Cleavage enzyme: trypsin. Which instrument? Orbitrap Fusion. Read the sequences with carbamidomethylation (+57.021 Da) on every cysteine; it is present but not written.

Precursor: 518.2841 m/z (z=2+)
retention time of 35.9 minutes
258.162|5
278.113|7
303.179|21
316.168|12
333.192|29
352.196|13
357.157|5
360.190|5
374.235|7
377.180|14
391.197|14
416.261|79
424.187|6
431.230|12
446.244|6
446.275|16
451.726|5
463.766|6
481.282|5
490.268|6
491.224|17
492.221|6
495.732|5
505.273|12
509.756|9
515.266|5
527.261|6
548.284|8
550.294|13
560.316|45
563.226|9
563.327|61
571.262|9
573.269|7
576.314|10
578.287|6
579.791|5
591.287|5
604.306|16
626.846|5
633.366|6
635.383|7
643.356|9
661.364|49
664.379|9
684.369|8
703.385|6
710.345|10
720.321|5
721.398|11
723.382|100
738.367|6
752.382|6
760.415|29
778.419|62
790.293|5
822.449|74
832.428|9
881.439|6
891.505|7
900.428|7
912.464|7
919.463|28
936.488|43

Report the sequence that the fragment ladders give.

The precursor at m/z 518.2841 with charge 2+ has a neutral mass of 1034.554 Da.

The y series is read from the C-terminus and starts from water plus a proton (19.018):
y2 333.192: +314.174 = a gap that could be K + W
y3 446.275: +113.083 = L/I
y4 560.316: +114.041 = N
y5 723.382: +163.066 = Y
y6 822.449: +99.067 = V
y7 936.488: +114.039 = N
Whole peptide (MH+) minus the last y ion: 99.07 = V

Putting the steps together: VNVYNL[gap 314.174]. This is not a full sequence. L stands for leucine or isoleucine, which have the same mass.

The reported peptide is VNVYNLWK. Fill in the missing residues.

Gap 314.174 -> WK (314.174)
Peptide mass: 1034.555 Da (calculated).

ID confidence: 0.99
Annotation: 316.168: y2-NH3, 333.192: y2, 377.180: NVY internal, 391.197: YNL internal, 446.275: y3, 490.268: VYNL internal, 491.224: NVYN internal, 560.316: y4, 573.269: b5-NH3, 703.385: b6, 723.382: y5, 822.449: y6, 919.463: y7-NH3, 936.488: y7